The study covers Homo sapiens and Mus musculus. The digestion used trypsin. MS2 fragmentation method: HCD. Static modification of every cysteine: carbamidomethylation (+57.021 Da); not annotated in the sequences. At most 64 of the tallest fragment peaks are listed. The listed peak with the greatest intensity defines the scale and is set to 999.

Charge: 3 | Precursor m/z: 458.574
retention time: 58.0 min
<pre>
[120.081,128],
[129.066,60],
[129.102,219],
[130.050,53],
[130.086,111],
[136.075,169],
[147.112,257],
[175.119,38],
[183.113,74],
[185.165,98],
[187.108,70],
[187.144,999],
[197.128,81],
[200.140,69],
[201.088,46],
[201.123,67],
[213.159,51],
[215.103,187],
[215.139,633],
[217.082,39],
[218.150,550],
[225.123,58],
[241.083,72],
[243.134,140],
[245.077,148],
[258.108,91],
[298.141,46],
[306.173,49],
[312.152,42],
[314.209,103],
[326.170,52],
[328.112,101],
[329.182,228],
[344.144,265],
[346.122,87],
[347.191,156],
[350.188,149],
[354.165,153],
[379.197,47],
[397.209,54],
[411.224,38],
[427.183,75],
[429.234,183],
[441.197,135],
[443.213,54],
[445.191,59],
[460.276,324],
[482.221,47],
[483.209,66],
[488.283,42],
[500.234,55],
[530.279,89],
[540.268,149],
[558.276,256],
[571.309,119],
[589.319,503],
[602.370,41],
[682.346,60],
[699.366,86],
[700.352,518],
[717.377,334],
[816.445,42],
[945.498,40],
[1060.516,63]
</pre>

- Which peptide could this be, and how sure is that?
  * TLVDEVQELEAK - confident

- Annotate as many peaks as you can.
  147.11  y1+
218.15  y2+
347.19  y3+
460.28  y4+
589.32  y5+
717.38  y6+
816.45  y7+
1060.52  y9+
215.14  b2+
314.21  b3+
429.23  b4+
558.28  b5+
129.10  y1-H2O+
130.09  y1-NH3+
200.14  y2-H2O+
201.12  y2-NH3+
329.18  y3-H2O+
571.31  y5-H2O+
699.37  y6-H2O+
700.35  y6-NH3+
350.19  y6-H2O++
197.13  b2-H2O+
411.22  b4-H2O+
540.27  b5-H2O+
187.14  a2+
530.28  a5+
185.17  int LV-CO
187.11  int VD-CO
201.09  int EA
213.16  int LV
215.10  int VD
217.08  int DE-CO
225.12  int EL-H2O
243.13  int EL
245.08  int DE
258.11  int QE
344.14  int VDE
443.21  int VDEV
500.23  int QELE